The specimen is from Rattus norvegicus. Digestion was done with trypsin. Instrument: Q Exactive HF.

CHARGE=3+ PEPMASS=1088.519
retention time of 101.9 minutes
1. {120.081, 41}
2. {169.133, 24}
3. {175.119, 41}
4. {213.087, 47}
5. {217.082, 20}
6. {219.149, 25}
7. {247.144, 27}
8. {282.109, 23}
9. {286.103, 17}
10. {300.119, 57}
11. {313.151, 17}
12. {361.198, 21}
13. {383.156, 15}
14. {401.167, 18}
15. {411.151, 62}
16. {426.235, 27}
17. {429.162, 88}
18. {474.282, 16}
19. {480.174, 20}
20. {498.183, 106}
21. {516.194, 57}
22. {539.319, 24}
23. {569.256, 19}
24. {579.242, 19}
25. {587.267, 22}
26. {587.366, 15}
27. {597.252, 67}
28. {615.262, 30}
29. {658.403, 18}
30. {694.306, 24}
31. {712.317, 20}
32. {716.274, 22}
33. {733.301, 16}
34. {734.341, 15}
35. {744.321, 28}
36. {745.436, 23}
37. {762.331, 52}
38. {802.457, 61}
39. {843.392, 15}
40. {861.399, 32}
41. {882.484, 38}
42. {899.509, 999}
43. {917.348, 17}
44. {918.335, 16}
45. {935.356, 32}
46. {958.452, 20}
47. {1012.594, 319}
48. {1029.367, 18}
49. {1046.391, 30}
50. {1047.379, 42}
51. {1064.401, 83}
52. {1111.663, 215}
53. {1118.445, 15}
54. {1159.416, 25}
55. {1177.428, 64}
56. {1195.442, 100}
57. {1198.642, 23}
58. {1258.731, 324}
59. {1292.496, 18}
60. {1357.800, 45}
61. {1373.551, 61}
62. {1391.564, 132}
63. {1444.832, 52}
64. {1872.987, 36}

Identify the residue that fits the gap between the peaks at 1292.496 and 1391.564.
They sit 99.068 apart, and that matches valine (V) (residue mass 99.068).

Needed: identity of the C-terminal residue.
Arginine [R].

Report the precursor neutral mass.
Computed: 3262.535 Da. Method: (m/z − 1.00728) × 3.

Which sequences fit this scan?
{"QASTSEESDEMPVPDSESVFVIPGSALLWR": 0.99}

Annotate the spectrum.
120.081 (immonium F) | 175.119 (y1) | 213.087 (int(PD)) | 217.082 (int(SE)) | 219.149 (int(VF-CO)) | 247.144 (int(VF)) | 282.109 (int(PDS-H2O)) | 300.119 (int(PDS)) | 313.151 (int(PGSA)) | 361.198 (y2) | 426.235 (int(PGSAL)) | 429.162 (int(PDSE)) | 474.282 (y3) | 516.194 (int(PDSES)) | 539.319 (int(PGSALL)) | 587.366 (y4) | 615.262 (int(PDSESV)) | 658.403 (y5) | 716.274 (b7-NH3) | 733.301 (b7) | 745.436 (y6) | 802.457 (y7) | 882.484 (y8-NH3) | 899.509 (y8) | 917.348 (b9-H2O) | 918.335 (b9-NH3) | 935.356 (b9) | 1012.594 (y9) | 1046.391 (b10-H2O) | 1047.379 (b10-NH3) | 1064.401 (b10) | 1111.663 (y10) | 1177.428 (b11-H2O) | 1195.442 (b11) | 1258.731 (y11) | 1292.496 (b12) | 1357.800 (y12) | 1373.551 (b13-H2O) | 1391.564 (b13) | 1444.832 (y13) | 1872.987 (y17)

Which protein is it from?
Oxysterol-binding protein-related protein 1 (Osbpl1a, Q8K4M9), residues 806 to 835.

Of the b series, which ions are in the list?
b7, b9, b10, b11, b12 and b13.

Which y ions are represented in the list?
y1, y2, y3, y4, y5, y6, y7, y8, y9, y10, y11, y12, y13 and y17.

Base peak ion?
At m/z 899.509: y8, corresponding to the last 8 residues (PGSALLWR), charge 1+.